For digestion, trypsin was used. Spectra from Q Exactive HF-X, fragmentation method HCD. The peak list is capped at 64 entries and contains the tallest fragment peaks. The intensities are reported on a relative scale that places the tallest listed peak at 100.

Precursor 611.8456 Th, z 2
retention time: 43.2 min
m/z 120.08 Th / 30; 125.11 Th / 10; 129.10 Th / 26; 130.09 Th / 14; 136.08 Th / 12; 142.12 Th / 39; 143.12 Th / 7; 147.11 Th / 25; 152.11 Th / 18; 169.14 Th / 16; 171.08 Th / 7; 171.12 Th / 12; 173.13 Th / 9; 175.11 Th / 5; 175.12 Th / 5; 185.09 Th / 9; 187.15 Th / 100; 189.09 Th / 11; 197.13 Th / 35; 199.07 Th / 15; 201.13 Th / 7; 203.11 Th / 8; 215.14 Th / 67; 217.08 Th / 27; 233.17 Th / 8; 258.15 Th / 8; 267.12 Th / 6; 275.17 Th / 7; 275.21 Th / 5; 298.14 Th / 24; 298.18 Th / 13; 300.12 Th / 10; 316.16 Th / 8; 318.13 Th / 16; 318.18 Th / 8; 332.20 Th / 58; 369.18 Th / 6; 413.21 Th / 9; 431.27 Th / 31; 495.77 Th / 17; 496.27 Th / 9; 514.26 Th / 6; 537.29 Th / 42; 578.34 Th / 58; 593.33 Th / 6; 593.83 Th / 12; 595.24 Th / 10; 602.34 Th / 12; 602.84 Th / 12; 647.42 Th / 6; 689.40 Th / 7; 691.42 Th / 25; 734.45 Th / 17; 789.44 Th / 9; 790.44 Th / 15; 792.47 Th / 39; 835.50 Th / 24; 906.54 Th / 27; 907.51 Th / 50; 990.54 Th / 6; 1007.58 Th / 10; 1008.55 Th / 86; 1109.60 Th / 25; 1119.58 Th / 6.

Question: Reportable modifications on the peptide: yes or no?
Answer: Nope.

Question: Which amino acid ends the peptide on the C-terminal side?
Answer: Lysine [K].

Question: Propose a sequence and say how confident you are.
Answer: LTTDTIFVGQK
Probability correct: 0.99

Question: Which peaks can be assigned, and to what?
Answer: a2 at 187.15 | y9 at 1008.55 | b2 at 215.14 | y3 at 332.20 | y5 at 578.34 | y8 at 907.51 | y7 at 792.47 | b2-H2O at 197.13 | y4 at 431.27 | immonium F at 120.08 | int. TD at 217.08 | y1-H2O at 129.10 | y6 at 691.42 | y10 at 1109.60 | y1 at 147.11 | y9-H2O++ at 495.77 | int. TTD at 318.13 | int. TD-H2O at 199.07 | y1-NH3 at 130.09 | b3-H2O at 298.18 | parent-H2O++ at 602.84 | int. TD-CO at 189.09 | int. TTD-H2O at 300.12 | y9-NH3++ at 496.27 | b4-H2O at 413.21 | int. TT-H2O at 185.09 | y2-NH3 at 258.15 | int. TT at 203.11 | y2 at 275.17 | b5-H2O at 514.26 | y9-H2O at 990.54 | int. TT-CO at 175.11

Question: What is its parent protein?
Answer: Peptidoglycan hydrolase (MX635_13425, A0AAW8RCK6, Carnobacterium divergens), residues 530 to 540 (shared; other genes: 1).

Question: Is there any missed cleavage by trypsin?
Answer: No, none.